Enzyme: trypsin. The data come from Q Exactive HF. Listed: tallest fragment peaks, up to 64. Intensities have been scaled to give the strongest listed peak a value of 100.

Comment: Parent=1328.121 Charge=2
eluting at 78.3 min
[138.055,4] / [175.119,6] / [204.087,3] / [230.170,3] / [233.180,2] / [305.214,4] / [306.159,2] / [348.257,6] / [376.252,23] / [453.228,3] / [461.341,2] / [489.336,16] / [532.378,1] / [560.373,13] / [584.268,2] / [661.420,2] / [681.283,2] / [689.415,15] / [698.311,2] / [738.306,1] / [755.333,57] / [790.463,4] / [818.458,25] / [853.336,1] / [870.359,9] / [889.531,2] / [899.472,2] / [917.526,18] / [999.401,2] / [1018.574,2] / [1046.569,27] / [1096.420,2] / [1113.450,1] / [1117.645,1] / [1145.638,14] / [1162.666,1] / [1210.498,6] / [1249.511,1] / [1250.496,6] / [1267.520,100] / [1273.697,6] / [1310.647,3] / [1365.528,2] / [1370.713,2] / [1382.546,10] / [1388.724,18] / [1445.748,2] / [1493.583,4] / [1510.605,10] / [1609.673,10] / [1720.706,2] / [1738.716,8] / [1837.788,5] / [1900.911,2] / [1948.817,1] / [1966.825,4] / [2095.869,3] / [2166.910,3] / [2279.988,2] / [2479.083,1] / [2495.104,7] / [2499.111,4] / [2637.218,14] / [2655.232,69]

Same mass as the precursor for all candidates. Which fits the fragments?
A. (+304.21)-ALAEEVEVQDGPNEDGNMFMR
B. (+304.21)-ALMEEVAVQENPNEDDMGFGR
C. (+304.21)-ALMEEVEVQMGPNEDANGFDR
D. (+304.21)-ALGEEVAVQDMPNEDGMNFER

Answer: A
b and y ions matched in the spectrum: 32 for A, 5 for B, 5 for C and 5 for D.

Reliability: almost certain, 99%
Peak annotations:
175.119: y(1)
305.214: whole tag
306.159: y(2)
348.257: a(1)
376.252: b(1)
453.228: y(3)
461.341: a(2)
489.336: b(2)
532.378: a(3)
560.373: b(3)
584.268: y(4)
661.420: a(4)
681.283: y(5)-17
689.415: b(4)
698.311: y(5)
738.306: y(6)-17
755.333: y(6)
790.463: a(5)
818.458: b(5)
853.336: y(7)-17
870.359: y(7)
889.531: a(6)
917.526: b(6)
999.401: y(8)
1018.574: a(7)
1046.569: b(7)
1096.420: y(9)-17
1113.450: y(9)
1117.645: a(8)
1145.638: b(8)
1210.498: y(10)
1249.511: y(11)-18
1250.496: y(11)-17
1267.520: y(11)
1273.697: b(9)
1365.528: y(12)-17
1370.713: b(10)-18
1382.546: y(12)
1388.724: b(10)
1445.748: b(11)
1493.583: y(13)-17
1510.605: y(13)
1609.673: y(14)
1720.706: y(15)-18
1738.716: y(15)
1837.788: y(16)
1900.911: b(15)
1948.817: y(17)-18
1966.825: y(17)
2095.869: y(18)
2166.910: y(19)
2279.988: y(20)
2655.232: parent